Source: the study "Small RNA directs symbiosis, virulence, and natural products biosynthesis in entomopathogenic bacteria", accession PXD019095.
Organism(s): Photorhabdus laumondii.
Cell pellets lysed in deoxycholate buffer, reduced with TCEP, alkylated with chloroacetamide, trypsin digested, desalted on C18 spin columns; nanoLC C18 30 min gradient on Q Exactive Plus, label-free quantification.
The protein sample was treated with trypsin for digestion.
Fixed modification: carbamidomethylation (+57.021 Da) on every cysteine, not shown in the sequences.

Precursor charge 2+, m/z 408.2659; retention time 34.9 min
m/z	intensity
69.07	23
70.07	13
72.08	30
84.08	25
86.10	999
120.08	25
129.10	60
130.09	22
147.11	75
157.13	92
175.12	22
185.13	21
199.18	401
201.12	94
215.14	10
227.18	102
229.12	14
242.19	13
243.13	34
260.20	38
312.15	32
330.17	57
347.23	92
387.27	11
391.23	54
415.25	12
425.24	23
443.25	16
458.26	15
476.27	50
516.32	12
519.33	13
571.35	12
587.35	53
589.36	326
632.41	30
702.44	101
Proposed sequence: IILESLK
Chance of being right: 45%
Not ruled out: LIIESLK (45%)
Mass alone cannot separate the I and L versions.
Explained peaks (first sequence): 147.11 y1, 260.20 y2, 347.23 y3, 476.27 y4, 589.36 y5, 702.44 y6, 227.18 b2, 129.10 y1-H2O, 130.09 y1-NH3, 242.19 y2-H2O, 458.26 y4-H2O, 571.35 y5-H2O, 199.18 a2, 201.12 internal-SL, 215.14 internal-LE-CO, 243.13 internal-LE, 312.15 internal-LES-H2O, 330.17 internal-LES, 443.25 internal-ILES, 84.08 immonium K-NH3, 86.10 immonium L/I